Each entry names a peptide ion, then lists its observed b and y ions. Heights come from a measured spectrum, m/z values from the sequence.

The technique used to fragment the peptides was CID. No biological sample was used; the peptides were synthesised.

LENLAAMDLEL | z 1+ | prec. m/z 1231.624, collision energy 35
357.18|8 (b3)
374.23|1 (y3)
470.26|13 (b4)
489.26|8 (y4)
541.30|29 (b5)
612.34|75 (b6)
620.30|17 (y5)
691.33|47 (y6)
743.38|86 (b7)
762.37|40 (y7)
858.40|200 (b8)
875.45|15 (y8)
971.49|537 (b9)
989.50|30 (y9)
1100.53|1000 (b10)
1118.54|9 (y10)

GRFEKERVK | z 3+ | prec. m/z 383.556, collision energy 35
147.11|155 (y1)
201.64|78 (y3^2)
214.13|170 (b2)
245.62|17 (b4^2)
246.18|14 (y2)
266.17|245 (y4^2)
309.67|264 (b5^2)
330.21|815 (y5^2)
361.20|371 (b3)
394.73|71 (y6^2)
402.28|564 (y3)
452.24|534 (b7^2)
468.27|228 (y7^2)
490.24|1000 (b4)
501.78|473 (b8^2)
531.32|806 (y4)
618.34|77 (b5)
659.42|19 (y5)
788.46|18 (y6)

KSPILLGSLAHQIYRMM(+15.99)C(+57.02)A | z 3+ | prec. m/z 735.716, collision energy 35
216.13|14 (b2)
250.09|13 (y2)
270.18|9 (b5^2)
313.19|9 (b3)
355.23|19 (b7^2)
397.12|31 (y3)
424.17|14 (y6^2)
426.27|24 (b4)
455.29|25 (b9^2)
528.16|53 (y4)
539.36|60 (b5)
559.34|83 (b11^2)
613.27|94 (y9^2)
623.37|187 (b12^2)
648.79|44 (y10^2)
652.44|66 (b6)
679.91|192 (b13^2)
684.26|94 (y5)
705.33|25 (y11^2)
709.46|80 (b7)
748.84|24 (y12^2)
761.44|31 (b14^2)
777.35|222 (y13^2)
796.49|25 (b8)
833.90|234 (y14^2)
839.49|57 (b15^2)
847.33|124 (y6)
890.44|213 (y15^2)
905.01|46 (b16^2)
909.58|13 (b9)
946.98|74 (y16^2)
960.41|136 (y7)
978.53|89 (b17^2)
980.61|90 (b10)
995.51|1000 (y17^2)
1039.02|767 (y18^2)
1058.55|55 (b18^2)
1088.47|64 (y8)
1117.67|43 (b11)
1225.53|34 (y9)
1245.73|10 (b12)
1296.56|9 (y10)
1409.65|2 (y11)
1521.88|1 (b14)
1553.70|6 (y13)

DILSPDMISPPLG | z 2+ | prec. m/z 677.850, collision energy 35
189.12|3 (y2)
229.12|144 (b2)
286.18|181 (y3)
342.20|269 (b3)
383.23|132 (y4)
429.23|97 (b4)
470.26|69 (y5)
526.29|276 (b5)
583.34|1000 (y6)
714.39|94 (y7)
772.35|64 (b7)
829.41|30 (y8)
885.44|97 (b8)
926.47|85 (y9)
972.47|33 (b9)
1013.50|241 (y10)
1069.52|412 (b10)
1126.58|73 (y11)
1166.58|130 (b11)
1239.67|6 (y12)
1279.66|5 (b12)

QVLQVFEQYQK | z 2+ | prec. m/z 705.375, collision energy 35
228.13|58 (b2)
275.17|33 (y2)
341.22|121 (b3)
348.17|2 (y5^2)
421.71|8 (y6^2)
438.23|159 (y3)
469.28|62 (b4)
471.24|3 (y7^2)
535.27|79 (y8^2)
566.29|200 (y4)
568.35|120 (b5)
591.81|165 (y9^2)
641.35|14 (y10^2)
695.34|250 (y5)
715.41|26 (b6)
842.40|1000 (y6)
844.46|76 (b7)
941.47|562 (y7)
972.51|75 (b8)
1069.53|259 (y8)
1135.58|48 (b9)
1182.62|343 (y9)
1263.64|90 (b10)
1281.68|8 (y10)

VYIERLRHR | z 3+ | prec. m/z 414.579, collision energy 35
175.12|731 (y1)
263.14|266 (b2)
291.19|58 (y4^2)
312.18|92 (y2)
331.19|26 (b5^2)
369.24|542 (y5^2)
376.22|173 (b3)
387.73|20 (b6^2)
433.76|127 (y6^2)
465.78|500 (b7^2)
468.28|20 (y3)
490.30|767 (y7^2)
505.27|46 (b4)
534.31|820 (b8^2)
571.83|1000 (y8^2)
581.36|19 (y4)
661.37|21 (b5)
774.45|12 (b6)
930.55|89 (b7)
979.59|1 (y7)
1067.61|1 (b8)

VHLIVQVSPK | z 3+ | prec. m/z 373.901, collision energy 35
147.11|20 (y1)
166.10|2 (y3^2)
215.64|83 (y4^2)
232.15|8 (b4^2)
237.13|8 (b2)
244.17|43 (y2)
279.67|161 (y5^2)
281.69|181 (b5^2)
329.20|87 (y6^2)
331.20|415 (y3)
345.72|1000 (b6^2)
350.22|18 (b3)
385.74|17 (y7^2)
395.25|182 (b7^2)
430.27|816 (y4)
438.77|45 (b8^2)
442.28|17 (y8^2)
463.30|363 (b4)
487.30|7 (b9^2)
558.32|326 (y5)
562.37|262 (b5)
657.39|5 (y6)
690.43|92 (b6)
770.48|2 (y7)
789.50|1 (b7)

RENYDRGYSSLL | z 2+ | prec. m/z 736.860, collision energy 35
245.19|19 (y2)
286.15|44 (b2)
332.22|6 (y3)
398.22|1 (y7^2)
400.19|28 (b3)
417.70|98 (b6^2)
419.25|8 (y4)
446.21|36 (b7^2)
527.74|63 (b8^2)
537.27|7 (y9^2)
563.26|64 (b4)
571.25|59 (b9^2)
582.31|15 (y5)
594.29|2 (y10^2)
614.77|179 (b10^2)
639.33|22 (y6)
658.81|4 (y11^2)
671.31|215 (b11^2)
678.28|1000 (b5)
795.44|938 (y7)
834.39|52 (b6)
891.41|4 (b7)
910.46|46 (y8)
1054.47|5 (b8)
1073.53|47 (y9)
1141.50|5 (b9)
1187.57|114 (y10)
1228.53|4 (b10)
1316.61|75 (y11)
1341.62|1 (b11)